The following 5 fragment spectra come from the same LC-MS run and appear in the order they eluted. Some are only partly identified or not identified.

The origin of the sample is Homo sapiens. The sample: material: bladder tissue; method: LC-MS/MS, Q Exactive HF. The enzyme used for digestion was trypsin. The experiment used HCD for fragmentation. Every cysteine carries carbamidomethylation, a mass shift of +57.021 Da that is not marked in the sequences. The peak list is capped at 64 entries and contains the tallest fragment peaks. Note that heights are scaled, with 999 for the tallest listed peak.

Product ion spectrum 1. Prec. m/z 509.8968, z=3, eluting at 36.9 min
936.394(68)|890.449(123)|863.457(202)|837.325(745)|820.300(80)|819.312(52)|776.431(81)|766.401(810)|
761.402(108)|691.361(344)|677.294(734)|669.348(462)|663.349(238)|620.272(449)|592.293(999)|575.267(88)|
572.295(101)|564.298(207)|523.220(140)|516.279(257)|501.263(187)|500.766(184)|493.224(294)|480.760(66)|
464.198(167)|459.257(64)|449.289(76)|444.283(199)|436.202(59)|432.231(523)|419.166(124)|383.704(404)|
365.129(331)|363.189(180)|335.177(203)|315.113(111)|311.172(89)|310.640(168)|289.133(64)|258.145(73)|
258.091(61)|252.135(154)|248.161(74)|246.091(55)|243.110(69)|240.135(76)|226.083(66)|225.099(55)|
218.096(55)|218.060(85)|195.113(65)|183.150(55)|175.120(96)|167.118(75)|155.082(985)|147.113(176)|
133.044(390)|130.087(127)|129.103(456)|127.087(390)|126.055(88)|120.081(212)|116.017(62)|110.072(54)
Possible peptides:
1. KCGFVVCGPCSEK - almost certain
Explained intensity: 49%
From protein: Pleckstrin homology domain-containing family F member 2 (PLEKHF2, Q9H8W4)
Species: Homo sapiens
Peak identities:
- 147.11: y1
- 363.19: y3
- 523.22: y4
- 620.27: y5
- 310.64: y5²⁺
- 677.29: y6
- 837.33: y7
- 419.17: y7²⁺
- 936.39: y8
- 289.13: b2
- 493.22: b4
- 592.29: b5
- 691.36: b6
- 129.10: y1-H2O
- 130.09: y1-NH3
- 258.15: y2-H2O
- 819.31: y7-H2O
- 820.30: y7-NH3
- 575.27: b5-NH3
- 564.30: a5
- 315.11: internal-CGP
- 365.13: internal-CGF
- 464.20: internal-CGFV
- 120.08: immonium F
- 133.04: immonium C(cam)

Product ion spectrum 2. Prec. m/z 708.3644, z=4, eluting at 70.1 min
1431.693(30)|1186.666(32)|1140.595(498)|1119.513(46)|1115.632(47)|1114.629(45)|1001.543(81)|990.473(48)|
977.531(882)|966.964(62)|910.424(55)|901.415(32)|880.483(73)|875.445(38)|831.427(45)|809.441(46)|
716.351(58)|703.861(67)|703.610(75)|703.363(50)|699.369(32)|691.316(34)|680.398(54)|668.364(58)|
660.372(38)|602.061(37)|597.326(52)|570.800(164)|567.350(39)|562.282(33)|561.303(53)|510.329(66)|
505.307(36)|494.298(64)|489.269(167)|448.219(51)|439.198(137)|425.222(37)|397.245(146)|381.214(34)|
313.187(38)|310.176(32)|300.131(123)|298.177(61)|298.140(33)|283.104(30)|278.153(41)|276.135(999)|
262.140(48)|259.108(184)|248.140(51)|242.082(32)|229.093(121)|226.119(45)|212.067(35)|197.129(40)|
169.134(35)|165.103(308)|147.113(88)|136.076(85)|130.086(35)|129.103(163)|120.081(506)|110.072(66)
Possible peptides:
1. [Acetyl]-VGTVIGSNKLEQMPSKEDAIEHFMK - more likely than not
2. [Acetyl]-VGVTIGSNKLEQMPSKEDAIEHFMK - less likely
Peak identities under the best match:
- 147.11: y1
- 278.15: y2
- 425.22: y3
- 562.28: y4
- 875.45: y7
- 990.47: y8
- 1119.51: y9
- 1431.69: y12
- 716.35: y12²⁺
- 910.42: y15²⁺
- 966.96: y16²⁺
- 129.10: y1-H2O
- 130.09: y1-NH3
- 901.42: y15-H2O²⁺
- 381.21: b4-H2O
- 494.30: b5-H2O
- 880.48: b9-H2O
- 703.86: precursor-H2O⁴⁺
- 313.19: internal-PSK
- 110.07: immonium H
- 120.08: immonium F
Likely also present: FQYPAESVLAYK/2 at m/z 708.36, with b2 276.14, y2 310.18, b3 439.20, y6 680.40, y7 809.44, y9 977.53, y10 1140.60

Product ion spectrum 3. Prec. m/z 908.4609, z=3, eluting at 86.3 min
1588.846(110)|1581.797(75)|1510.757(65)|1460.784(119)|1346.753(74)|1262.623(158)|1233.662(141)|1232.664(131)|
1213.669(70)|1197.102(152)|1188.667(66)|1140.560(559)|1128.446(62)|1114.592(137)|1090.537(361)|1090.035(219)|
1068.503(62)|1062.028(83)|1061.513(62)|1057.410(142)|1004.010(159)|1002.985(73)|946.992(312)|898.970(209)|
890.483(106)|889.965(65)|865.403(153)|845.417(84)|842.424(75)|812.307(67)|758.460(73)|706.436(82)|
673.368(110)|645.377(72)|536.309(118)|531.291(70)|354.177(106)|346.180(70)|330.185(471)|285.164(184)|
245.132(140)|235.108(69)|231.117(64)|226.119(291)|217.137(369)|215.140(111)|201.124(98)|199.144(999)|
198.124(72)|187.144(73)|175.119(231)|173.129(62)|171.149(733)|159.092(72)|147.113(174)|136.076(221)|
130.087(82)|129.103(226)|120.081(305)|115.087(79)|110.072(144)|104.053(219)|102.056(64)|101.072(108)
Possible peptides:
1. VVMITGDNPLTACHVAQELHFIEK at M+1 - highly likely
Explained intensity: 65%
From protein: Endoplasmic reticulum transmembrane helix translocase (ATP13A1, Q9HD20)
Species: Homo sapiens
Peak identities:
- 147.11: y1
- 536.31: y4
- 673.37: y5
- 1114.59: y9
- 1213.67: y10
- 1510.76: y12
- 1581.80: y13
- 946.99: y16²⁺
- 1004.01: y17²⁺
- 1090.04: y19²⁺
- 1140.56: y20²⁺
- 1197.10: y21²⁺
- 1262.62: y22²⁺
- 199.14: b2
- 330.19: b3
- 129.10: y1-H2O
- 130.09: y1-NH3
- 171.15: a2
- 187.14: internal-IT-CO
- 215.14: internal-IT
- 217.14: internal-MI-CO
- 231.12: internal-VM
- 245.13: internal-MI
- 346.18: internal-MIT
- 101.07: immonium Q
- 102.06: immonium E
- 104.05: immonium M
- 110.07: immonium H
- 120.08: immonium F
- 1090.54: y19²⁺ iso1

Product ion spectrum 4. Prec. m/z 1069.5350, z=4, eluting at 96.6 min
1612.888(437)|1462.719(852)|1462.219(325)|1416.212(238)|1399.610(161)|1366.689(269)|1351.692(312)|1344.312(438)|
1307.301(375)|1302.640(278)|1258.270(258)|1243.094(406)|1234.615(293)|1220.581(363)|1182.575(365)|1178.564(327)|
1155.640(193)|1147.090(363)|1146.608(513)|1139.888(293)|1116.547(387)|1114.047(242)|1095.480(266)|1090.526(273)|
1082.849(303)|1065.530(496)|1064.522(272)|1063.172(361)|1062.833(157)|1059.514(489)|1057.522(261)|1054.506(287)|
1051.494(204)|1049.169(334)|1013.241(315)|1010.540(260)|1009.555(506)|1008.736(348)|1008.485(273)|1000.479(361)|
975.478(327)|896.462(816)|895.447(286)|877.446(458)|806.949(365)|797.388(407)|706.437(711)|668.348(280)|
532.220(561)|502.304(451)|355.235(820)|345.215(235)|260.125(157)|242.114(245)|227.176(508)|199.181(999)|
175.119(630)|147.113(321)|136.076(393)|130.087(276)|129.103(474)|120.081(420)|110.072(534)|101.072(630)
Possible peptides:
1. LLQFLDQAVAHDPQTLEQNIMDKNYMAHLVEVQHER at M+1 - highly likely
Explained intensity: 47%
From protein: Integrator complex subunit 1 (INTS1, Q8N201)
Species: Homo sapiens
Peak identities:
- 175.12: y1
- 668.35: y5
- 797.39: y6
- 896.46: y7
- 1009.56: y8
- 1146.61: y9
- 877.45: y14²⁺
- 1000.48: y16²⁺
- 1114.05: y18²⁺
- 1462.22: y24²⁺
- 1082.85: y27³⁺
- 1220.58: y31³⁺
- 1258.27: y32³⁺
- 1307.30: y33³⁺
- 227.18: b2
- 355.24: b3
- 502.30: b4
- 1351.69: b12
- 199.18: a2
- 101.07: immonium Q
- 110.07: immonium H
- 120.08: immonium F
- 136.08: immonium Y
- 1462.72: y24²⁺ iso1

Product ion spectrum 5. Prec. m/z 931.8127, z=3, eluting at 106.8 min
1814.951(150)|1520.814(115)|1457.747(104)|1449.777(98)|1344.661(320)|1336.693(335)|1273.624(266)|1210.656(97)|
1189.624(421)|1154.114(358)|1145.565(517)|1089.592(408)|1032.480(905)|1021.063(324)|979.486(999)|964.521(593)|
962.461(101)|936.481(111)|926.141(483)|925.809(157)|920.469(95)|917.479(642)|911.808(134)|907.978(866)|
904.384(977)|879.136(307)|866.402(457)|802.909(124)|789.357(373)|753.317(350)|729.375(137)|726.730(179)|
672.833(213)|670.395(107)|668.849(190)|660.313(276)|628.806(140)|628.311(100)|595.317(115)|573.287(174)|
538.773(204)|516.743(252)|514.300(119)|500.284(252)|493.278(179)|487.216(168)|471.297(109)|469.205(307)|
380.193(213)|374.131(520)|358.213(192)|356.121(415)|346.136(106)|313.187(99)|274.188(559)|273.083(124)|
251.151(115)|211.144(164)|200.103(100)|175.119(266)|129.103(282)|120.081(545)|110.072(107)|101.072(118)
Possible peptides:
1. [Carbamyl]-DNTIEHLLPLFLAQLKDECPEVR - almost certain
Explained intensity: 91%
From protein: Serine/threonine-protein phosphatase 2A 65 kDa regulatory subunit A alpha isoform (PPP2R1A, P30153)
Species: Homo sapiens
Peak identities:
- 175.12: y1
- 274.19: y2
- 500.28: y4
- 660.31: y5
- 789.36: y6
- 904.38: y7
- 1032.48: y8
- 516.74: y8²⁺
- 1145.57: y9
- 573.29: y9²⁺
- 1273.62: y10
- 1344.66: y11
- 672.83: y11²⁺
- 1457.75: y12
- 729.38: y12²⁺
- 802.91: y13²⁺
- 1814.95: y15
- 907.98: y15²⁺
- 964.52: y16²⁺
- 1021.06: y17²⁺
- 1089.59: y18²⁺
- 1154.11: y19²⁺
- 1210.66: y20²⁺
- 879.14: y22³⁺
- 273.08: b2
- 374.13: b3
- 487.22: b4
- 753.32: b6
- 866.40: b7
- 979.49: b8
- 538.77: b9²⁺
- 1189.62: b10
- 595.32: b10²⁺
- 1336.69: b11
- 668.85: b11²⁺
- 1449.78: b12
- 1520.81: b13
- 628.31: y10-H2O²⁺
- 628.81: y10-NH3²⁺
- 356.12: b3-H2O
- 469.21: b4-H2O
- 962.46: b8-NH3
- 346.14: a3
- 925.81: precursor-H2O³⁺
- 926.14: precursor-NH3³⁺
- 200.10: internal-AQ
- 211.14: internal-LP
- 251.15: internal-HL
- 313.19: internal-LAQ
- 358.21: internal-PLF
- 380.19: internal-IEH
- 471.30: internal-LPLF
- 493.28: internal-IEHL
- 670.40: internal-PLFLAQ
- 101.07: immonium Q
- 110.07: immonium H
- 120.08: immonium F